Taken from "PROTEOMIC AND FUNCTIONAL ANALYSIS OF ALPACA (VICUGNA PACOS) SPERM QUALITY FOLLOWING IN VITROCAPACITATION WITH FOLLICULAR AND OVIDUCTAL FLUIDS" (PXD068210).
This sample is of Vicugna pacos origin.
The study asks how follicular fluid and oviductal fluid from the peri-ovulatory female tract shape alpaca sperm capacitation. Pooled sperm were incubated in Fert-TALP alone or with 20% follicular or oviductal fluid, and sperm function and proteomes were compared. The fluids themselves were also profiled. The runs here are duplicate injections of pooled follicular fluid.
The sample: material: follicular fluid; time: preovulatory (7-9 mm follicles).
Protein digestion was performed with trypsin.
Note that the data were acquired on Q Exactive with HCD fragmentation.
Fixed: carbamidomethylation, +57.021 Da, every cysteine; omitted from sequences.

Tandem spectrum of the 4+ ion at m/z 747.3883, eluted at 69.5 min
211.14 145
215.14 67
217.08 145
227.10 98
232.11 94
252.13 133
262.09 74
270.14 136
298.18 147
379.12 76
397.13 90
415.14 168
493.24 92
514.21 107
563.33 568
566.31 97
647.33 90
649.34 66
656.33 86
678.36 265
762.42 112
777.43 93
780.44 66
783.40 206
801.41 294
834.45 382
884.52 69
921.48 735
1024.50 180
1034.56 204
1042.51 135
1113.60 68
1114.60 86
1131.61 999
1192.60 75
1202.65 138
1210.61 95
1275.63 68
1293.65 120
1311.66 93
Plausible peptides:
- ESSEVLRPGSPATLTCVAPLSGVDFQLR	0.90
Mods: only the fixed ones
Molecular formula: C129H212N36O43S
Monoisotopic mass: 2985.5230 Da
Mass error: +0.4 ppm
Share of listed intensity explained: 88%
Bonds covered: 13 of 27
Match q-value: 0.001
Protein match: Alpha-1B-glycoprotein isoform X1 (A1BG, A0A6J0B390)
Protein positions: 218-245
Residues the ladder does not order: E1-S2, S3-R7, P8-S10, P11-A12, L14-V17, F25-R28
Annotated peaks:
* 563.33 = y4
* 678.36 = y5
* 777.43 = y6
* 834.45 = y7
* 921.48 = y8
* 1034.56 = y9
* 1131.61 = y10
* 566.31 = y10++
* 1202.65 = y11
* 217.08 = b2
* 801.41 = b7
* 1042.51 = b10
* 1210.61 = b12
* 1311.66 = b13
* 656.33 = b13++
* 1113.60 = y10-H2O
* 1114.60 = y10-NH3
* 415.14 = b4-H2O
* 514.21 = b5-H2O
* 783.40 = b7-H2O
* 1024.50 = b10-H2O
* 1192.60 = b12-H2O
* 1293.65 = b13-H2O
* 647.33 = b13-H2O++
* 211.14 = internal PL
* 215.14 = internal TL
* 252.13 = internal PAT-H2O
* 262.09 = internal TC
* 270.14 = internal PAT
* 298.18 = internal PLS